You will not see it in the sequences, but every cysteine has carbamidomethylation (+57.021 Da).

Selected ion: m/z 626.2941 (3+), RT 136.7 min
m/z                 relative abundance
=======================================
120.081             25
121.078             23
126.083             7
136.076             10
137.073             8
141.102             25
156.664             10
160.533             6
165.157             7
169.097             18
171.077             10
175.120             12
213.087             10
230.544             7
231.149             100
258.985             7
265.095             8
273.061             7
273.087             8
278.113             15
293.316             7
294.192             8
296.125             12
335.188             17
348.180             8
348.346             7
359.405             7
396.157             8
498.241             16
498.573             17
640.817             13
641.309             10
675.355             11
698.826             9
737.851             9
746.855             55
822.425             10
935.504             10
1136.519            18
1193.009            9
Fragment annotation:
175.120	y1 +R
675.355	y5
822.425	y6 +F
935.504	y7 +L
640.817	y10++ +SEE
746.855	y12++ +PD
737.851	y12-H2O++
296.125	b3-H2O
120.081	imm F
136.076	imm Y
Proposed peptide: ESPAPDSEELFSHIYR
Match confidence: 90%
Error: -1.8 ppm
Explained intensity: 29%
Bonds covered: 6 of 15
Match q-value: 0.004
Protein: Pyruvate dehydrogenase E1 component subunit alpha (PHYPA_015933, A9S8R2)
Protein positions: 359-374
Organism: Physcomitrium patens
Measured neutral mass: 1875.860 Da
Residues whose order the peaks leave open: E1-A4, P5-D6, S7-E9, S12-Y15

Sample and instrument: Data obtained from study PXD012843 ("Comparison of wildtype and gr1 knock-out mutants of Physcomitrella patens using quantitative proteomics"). The sample under study is from Physcomitrium patens. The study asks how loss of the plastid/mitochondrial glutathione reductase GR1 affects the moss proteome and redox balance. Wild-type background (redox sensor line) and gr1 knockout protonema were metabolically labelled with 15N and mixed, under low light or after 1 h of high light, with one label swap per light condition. Sample conditions: material: protonema; treatment: low light; mixed genotypes: wild type background (plastid roGFP2 sensor line) and gr1 knockout. Proteolysis: trypsin. Recorded with HCD fragmentation (instrument: Q Exactive).